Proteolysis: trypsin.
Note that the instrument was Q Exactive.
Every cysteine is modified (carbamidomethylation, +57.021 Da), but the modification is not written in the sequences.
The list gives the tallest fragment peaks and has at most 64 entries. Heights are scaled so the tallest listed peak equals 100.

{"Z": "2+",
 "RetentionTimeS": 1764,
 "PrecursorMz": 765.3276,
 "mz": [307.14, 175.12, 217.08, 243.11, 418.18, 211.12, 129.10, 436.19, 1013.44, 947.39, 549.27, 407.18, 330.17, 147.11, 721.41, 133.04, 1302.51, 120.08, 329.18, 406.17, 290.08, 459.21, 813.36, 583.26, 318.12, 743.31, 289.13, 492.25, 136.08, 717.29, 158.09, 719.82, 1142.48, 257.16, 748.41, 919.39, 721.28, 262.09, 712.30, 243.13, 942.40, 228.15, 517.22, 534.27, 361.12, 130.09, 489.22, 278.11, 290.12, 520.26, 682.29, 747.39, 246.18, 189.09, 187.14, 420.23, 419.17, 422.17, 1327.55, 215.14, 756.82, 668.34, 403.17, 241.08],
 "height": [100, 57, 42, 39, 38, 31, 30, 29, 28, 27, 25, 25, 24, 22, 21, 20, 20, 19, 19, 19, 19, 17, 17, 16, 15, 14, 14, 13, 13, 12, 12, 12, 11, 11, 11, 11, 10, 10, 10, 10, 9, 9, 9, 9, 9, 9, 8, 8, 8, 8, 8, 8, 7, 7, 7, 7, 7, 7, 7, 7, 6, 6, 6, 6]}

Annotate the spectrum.
175.12 [y1 +R]; 583.26 [y4 +FTC]; 712.30 [y5 +E]; 813.36 [y6 +T]; 407.18 [y6²⁺]; 942.40 [y7 +E]; 1013.44 [y8 +A]; 1142.48 [y9 +E]; 1302.51 [y10 +C]; 228.15 [b2 +AR]; 517.22 [b4 +CE]; 717.29 [b6 +AE]; 947.39 [b8 +TE]; 158.09 [y1-NH3]; 318.12 [y2-NH3]; 419.17 [y3-NH3]; 211.12 [b2-NH3]; 489.22 [a4]; 919.39 [a8]; 756.82 [precursor-NH3²⁺]; 361.12 [internal CEA]; 120.08 [immonium F]; 133.04 [immonium C(cam)]

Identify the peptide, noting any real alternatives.
ARCEAETEFTCR
Confidence in the match: confident